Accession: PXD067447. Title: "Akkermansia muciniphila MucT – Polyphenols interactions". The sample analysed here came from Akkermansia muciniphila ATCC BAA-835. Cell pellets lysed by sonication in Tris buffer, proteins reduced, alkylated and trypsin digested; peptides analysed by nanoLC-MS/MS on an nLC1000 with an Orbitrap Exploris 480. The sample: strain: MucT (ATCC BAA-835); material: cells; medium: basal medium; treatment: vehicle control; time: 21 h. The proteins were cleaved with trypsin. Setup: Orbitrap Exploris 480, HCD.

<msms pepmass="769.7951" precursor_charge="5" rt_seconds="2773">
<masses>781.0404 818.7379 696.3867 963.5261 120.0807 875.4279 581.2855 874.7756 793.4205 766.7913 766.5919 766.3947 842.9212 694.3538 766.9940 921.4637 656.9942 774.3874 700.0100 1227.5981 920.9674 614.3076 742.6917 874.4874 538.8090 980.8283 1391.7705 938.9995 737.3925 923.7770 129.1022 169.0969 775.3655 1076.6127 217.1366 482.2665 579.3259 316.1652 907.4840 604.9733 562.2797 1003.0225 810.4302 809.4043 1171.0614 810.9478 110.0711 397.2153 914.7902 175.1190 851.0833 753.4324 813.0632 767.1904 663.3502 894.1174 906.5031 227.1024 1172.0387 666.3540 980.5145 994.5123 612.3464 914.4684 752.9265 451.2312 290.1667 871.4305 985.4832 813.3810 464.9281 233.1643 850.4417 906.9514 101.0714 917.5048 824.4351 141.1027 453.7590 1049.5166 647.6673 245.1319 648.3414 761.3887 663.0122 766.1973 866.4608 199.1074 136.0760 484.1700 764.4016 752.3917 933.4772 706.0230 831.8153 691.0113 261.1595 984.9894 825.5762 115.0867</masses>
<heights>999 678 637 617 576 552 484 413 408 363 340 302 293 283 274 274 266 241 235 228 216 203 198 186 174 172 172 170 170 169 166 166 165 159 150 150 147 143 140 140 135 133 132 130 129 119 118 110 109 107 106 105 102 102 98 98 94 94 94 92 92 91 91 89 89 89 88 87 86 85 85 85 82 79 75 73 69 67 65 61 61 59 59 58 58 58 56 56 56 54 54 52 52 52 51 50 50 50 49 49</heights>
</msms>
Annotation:
y1: 175.1190
y3: 451.2312
y4: 579.3259
y4^2: 290.1667
y5: 694.3538
y6: 793.4205
y6^2: 397.2153
y7: 906.5031
y7^2: 453.7590
y8: 963.5261
y8^2: 482.2665
y9: 1076.6127
y9^2: 538.8090
y10^2: 612.3464
y12: 1391.7705
y12^2: 696.3867
y13^2: 752.9265
y15^2: 874.4874
y16^2: 938.9995
y17^2: 1003.0225
b11^2: 666.3540
b13^2: 774.3874
b14^2: 842.9212
b14^3: 562.2797
b15^2: 871.4305
b15^3: 581.2855
b16^2: 920.9674
b16^3: 614.3076
b17^2: 984.9894
b17^3: 656.9942
b18^2: 1049.5166
b18^3: 700.0100
b19^3: 742.6917
b20^2: 1171.0614
b20^3: 781.0404
b21^2: 1227.5981
b21^3: 818.7379
b22^3: 851.0833
b23^3: 874.7756
b24^3: 923.7770
y17-NH3^2: 994.5123
b2-H2O: 169.0969
p-H2O^5: 766.1973
p-NH3^5: 766.3947
internal-FL-CO: 233.1643
internal-FL: 261.1595
internal-PAF: 316.1652
imm Q: 101.0714
imm H: 110.0711
imm F: 120.0807
y13^2+i: 753.4324
p-NH3^5+i: 766.5919
p-NH3^5+2i: 766.7913
p-NH3^5+3i: 766.9940
b16^2+i: 921.4637
b17^2+i: 985.4832
Candidates:
- VSDREAWIRFASEHGVQEQDIPAFLGIVDKFER, almost certain, 99%
Mods: none
Molecular formula: C173H262N48O52
Monoisotopic mass: 3843.9333 Da
Precursor error: +1.5 ppm
Explained intensity: 74%
Bonds covered: 20 of 32
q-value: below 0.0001
Observed mass: 3843.939 Da
Order not shown by the fragments: V1-A11, S12-E13, F31-E32